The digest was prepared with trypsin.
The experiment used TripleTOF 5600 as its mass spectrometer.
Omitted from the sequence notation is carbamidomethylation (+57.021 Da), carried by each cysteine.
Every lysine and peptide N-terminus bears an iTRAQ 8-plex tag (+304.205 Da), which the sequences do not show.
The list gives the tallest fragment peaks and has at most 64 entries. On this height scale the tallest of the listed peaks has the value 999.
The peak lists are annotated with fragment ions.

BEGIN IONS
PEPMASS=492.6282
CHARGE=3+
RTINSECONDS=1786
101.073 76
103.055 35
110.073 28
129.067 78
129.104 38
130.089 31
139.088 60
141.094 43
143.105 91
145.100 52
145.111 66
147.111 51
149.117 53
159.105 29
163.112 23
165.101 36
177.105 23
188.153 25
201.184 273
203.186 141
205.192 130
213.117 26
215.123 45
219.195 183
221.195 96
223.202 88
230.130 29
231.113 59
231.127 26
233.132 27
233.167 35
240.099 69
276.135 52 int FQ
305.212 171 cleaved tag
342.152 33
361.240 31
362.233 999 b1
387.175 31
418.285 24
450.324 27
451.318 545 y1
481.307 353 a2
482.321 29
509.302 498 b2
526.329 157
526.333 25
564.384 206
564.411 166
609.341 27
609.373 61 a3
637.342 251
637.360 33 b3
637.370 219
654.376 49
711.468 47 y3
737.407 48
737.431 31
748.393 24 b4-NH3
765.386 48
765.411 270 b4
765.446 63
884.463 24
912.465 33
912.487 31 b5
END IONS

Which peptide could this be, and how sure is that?
GFQQFLK [0.99]

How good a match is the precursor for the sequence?
Theoretical m/z = 492.6325, thus error = -8.8 ppm.

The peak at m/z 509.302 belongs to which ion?
m/z 509.302 = b2; the first 2 residues (GF), charge 1+.

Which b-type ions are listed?
b1, b2, b3, b4 and b5.

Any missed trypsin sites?
No.